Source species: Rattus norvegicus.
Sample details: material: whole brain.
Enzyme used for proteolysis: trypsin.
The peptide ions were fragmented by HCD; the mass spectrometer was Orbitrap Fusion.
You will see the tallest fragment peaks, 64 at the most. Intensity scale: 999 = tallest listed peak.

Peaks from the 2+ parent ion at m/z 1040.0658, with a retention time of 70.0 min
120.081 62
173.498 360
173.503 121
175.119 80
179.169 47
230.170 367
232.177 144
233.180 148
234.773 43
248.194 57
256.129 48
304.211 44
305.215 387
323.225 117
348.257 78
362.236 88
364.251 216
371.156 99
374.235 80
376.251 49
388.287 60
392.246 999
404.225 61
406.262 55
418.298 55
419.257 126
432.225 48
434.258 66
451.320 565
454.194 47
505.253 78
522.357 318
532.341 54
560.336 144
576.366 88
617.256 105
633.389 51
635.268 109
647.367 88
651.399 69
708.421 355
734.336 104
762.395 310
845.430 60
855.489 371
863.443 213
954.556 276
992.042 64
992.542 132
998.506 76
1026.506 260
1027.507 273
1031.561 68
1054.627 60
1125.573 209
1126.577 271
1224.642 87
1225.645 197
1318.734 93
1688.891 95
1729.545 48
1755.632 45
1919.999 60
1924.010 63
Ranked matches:
1) (+304.21)-SPASDTYVVFGEAK(+304.21) 0.99
Mods: a TMTpro tag on the N-terminus and a TMTpro tag on K14
Molecular formula: C82[13C]14H149N17[15N]4O29
Calculated monoisotopic mass: 2078.1181 Da
Error: -0.5 ppm
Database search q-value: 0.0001
Order taken from the database: P2-A3
Ion assignments: {"Imm-F": 120.081, "internal PAS": 256.129, "tag ion": 305.215, "a1": 364.251, "internal PASD": 371.156, "b1": 392.246, "y1": 451.320, "y2": 522.357, "a3": 532.341, "b3": 560.336, "y3-H2O": 633.389, "internal PASDTY": 635.268, "b4": 647.367, "y3": 651.399, "y4": 708.421, "b5": 762.395, "b6-H2O": 845.430, "y5": 855.489, "b6": 863.443, "y6": 954.556, "a7": 998.506, "b7": 1026.506, "b7 isotope": 1027.507, "p-NH3^2": 1031.561, "b8": 1125.573, "b8 isotope": 1126.577, "b9": 1224.642}